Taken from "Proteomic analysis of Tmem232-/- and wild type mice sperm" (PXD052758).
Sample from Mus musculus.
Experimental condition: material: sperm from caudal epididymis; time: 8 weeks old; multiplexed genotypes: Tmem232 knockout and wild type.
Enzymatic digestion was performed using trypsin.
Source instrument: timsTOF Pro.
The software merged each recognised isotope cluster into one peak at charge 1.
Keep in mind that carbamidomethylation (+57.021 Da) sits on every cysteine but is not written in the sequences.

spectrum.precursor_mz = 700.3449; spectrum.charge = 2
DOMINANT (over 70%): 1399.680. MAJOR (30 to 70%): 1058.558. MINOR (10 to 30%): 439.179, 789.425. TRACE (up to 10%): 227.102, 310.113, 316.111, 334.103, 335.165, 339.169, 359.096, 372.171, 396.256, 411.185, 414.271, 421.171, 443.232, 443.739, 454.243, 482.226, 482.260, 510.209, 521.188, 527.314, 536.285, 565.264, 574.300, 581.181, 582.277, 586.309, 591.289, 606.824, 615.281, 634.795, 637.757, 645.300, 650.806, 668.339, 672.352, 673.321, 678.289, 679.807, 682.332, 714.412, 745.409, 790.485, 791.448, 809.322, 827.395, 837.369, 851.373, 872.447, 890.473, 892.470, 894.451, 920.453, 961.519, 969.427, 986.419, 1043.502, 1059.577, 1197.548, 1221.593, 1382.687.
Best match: (-17.03)-QTEPATSKCPIGK (99%)
Modifications: cyclisation to pyroglutamate on the N-terminus | Chemical formula: C59H98N16O21S | Theoretical neutral mass: 1398.6813 Da | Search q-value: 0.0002 | Source protein: Beta-defensin 22 (Defb22, Q8BVC1) | Position in protein: 44-56 | Order not shown by the fragments: Q1-E3, S7-K8, P10-K13
Assigned peaks: 1399.680 (parent) | 1058.558 (y10) | 789.425 (y7) | 439.179 (b4) | 986.419 (b9) | 961.519 (y9) | 574.300 (y5) | 414.271 (y4) | 396.256 (y4-H2O) | 645.300 (internal-PATSKC) | 421.171 (b4-H2O) | 411.185 (a4) | 890.473 (y8)